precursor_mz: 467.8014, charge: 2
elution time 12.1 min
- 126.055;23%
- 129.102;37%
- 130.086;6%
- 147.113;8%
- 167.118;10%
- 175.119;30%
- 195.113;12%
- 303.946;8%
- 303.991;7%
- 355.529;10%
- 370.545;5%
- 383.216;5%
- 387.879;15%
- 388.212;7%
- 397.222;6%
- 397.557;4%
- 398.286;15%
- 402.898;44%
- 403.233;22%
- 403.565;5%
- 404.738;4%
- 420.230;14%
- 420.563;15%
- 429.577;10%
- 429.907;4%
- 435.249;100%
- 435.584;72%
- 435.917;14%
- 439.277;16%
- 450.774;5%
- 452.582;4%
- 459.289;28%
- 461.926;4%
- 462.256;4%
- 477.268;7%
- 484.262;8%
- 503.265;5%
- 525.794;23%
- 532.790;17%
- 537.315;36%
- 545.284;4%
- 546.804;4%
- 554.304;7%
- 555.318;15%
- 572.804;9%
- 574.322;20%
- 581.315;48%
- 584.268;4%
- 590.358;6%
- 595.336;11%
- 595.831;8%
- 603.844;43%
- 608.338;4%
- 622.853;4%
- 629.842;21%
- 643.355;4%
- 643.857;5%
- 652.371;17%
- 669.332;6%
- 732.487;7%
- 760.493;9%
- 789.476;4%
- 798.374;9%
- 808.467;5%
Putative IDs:
- KLRPPPAR (moderate)
Precursor neutral mass: 933.588 Da
Peak identities:
- 126.055;23% (?)
- 129.102;37% (?)
- 130.086;6% (?)
- 147.113;8% (?)
- 167.118;10% (?)
- 175.119;30% (y1)
- 195.113;12% (?)
- 303.946;8% (?)
- 303.991;7% (?)
- 355.529;10% (?)
- 370.545;5% (?)
- 383.216;5% (?)
- 387.879;15% (?)
- 388.212;7% (?)
- 397.222;6% (?)
- 397.557;4% (?)
- 398.286;15% (b3)
- 402.898;44% (?)
- 403.233;22% (?)
- 403.565;5% (?)
- 404.738;4% (?)
- 420.230;14% (?)
- 420.563;15% (?)
- 429.577;10% (?)
- 429.907;4% (?)
- 435.249;100% (?)
- 435.584;72% (?)
- 435.917;14% (?)
- 439.277;16% (?)
- 450.774;5% (?)
- 452.582;4% (?)
- 459.289;28% (precursor-NH3^2)
- 461.926;4% (?)
- 462.256;4% (?)
- 477.268;7% (?)
- 484.262;8% (?)
- 503.265;5% (?)
- 525.794;23% (?)
- 532.790;17% (?)
- 537.315;36% (y5)
- 545.284;4% (?)
- 546.804;4% (?)
- 554.304;7% (?)
- 555.318;15% (?)
- 572.804;9% (?)
- 574.322;20% (?)
- 581.315;48% (?)
- 584.268;4% (?)
- 590.358;6% (?)
- 595.336;11% (?)
- 595.831;8% (?)
- 603.844;43% (?)
- 608.338;4% (?)
- 622.853;4% (?)
- 629.842;21% (?)
- 643.355;4% (?)
- 643.857;5% (?)
- 652.371;17% (?)
- 669.332;6% (?)
- 732.487;7% (a7)
- 760.493;9% (b7)
- 789.476;4% (y7-NH3)
- 798.374;9% (?)
- 808.467;5% (?)

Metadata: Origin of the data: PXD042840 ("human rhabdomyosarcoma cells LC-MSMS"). The sample was obtained from Homo sapiens. Cleaved with trypsin. Setup: Q Exactive HF, HCD.